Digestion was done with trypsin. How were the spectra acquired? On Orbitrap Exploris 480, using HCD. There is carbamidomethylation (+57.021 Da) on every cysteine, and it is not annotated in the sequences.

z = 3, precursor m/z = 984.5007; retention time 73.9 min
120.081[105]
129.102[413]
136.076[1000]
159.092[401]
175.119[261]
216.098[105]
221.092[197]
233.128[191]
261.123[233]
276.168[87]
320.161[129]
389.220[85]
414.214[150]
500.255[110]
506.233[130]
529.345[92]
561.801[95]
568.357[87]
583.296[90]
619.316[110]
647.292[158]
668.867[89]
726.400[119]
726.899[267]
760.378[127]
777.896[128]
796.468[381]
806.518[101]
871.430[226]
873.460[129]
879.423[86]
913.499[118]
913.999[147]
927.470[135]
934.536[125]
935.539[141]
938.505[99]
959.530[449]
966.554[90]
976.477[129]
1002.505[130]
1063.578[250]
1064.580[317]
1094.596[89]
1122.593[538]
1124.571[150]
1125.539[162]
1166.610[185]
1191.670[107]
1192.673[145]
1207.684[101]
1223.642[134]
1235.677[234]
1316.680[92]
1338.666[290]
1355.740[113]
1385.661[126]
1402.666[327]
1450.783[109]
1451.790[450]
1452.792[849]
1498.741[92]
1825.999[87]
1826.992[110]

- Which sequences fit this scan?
  1) RQGIILDYYITNVGDDLELIM[Oxidation]SHTR (confidence 99%)

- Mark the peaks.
  - y1, 175.119
- y2, 276.168
- y4, 500.255
- y5, 647.292
- y6, 760.378
- y7, 873.460
- y8, 1002.505
- y12, 1402.666
- b5, 568.357
- b7, 796.468
- b8, 959.530
- b9, 1122.593
- b9^2, 561.801
- b10, 1235.677
- b11^2, 668.867
- b23^2, 1338.666
- y5-CH4SO, 583.296
- y8-CH4SO, 938.505
- y10-CH4SO, 1166.610
- a9, 1094.596
- a10, 1207.684
- Imm-Y, 136.076

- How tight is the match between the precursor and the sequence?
  -1.9 ppm, based on a calculated m/z of 984.5026.

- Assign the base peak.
  mz=136.076; ion=Imm-Y; description=the immonium ion of tyrosine

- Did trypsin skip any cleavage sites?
  1; cleavage was missed after R1.

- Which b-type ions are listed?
  b5, b7, b8, b9, b10, b11 and b23.